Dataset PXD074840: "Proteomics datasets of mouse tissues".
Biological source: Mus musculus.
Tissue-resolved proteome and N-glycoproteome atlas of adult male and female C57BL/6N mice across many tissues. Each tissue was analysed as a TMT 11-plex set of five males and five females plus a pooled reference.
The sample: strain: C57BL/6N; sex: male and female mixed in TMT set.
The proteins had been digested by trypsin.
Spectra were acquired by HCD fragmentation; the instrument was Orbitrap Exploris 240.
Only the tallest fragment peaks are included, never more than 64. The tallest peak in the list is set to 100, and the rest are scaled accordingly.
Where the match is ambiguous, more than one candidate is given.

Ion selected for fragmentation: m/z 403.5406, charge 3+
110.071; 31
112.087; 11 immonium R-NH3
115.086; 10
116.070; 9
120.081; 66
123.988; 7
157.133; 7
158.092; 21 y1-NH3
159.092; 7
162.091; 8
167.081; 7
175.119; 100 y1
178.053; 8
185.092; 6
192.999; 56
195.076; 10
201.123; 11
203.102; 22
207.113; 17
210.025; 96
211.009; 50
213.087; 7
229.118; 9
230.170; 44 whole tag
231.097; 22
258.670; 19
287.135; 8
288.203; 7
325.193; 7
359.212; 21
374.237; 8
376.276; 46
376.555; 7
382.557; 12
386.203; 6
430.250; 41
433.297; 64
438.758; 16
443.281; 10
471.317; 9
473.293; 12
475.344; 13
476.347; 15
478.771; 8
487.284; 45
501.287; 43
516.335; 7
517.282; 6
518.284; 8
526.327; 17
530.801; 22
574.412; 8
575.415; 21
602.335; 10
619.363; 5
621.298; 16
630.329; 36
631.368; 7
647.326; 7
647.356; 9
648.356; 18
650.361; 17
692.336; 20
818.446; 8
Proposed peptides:
1. (tmt)-VMEEC(cam)RR (60%)
Measured neutral mass: 1207.600 Da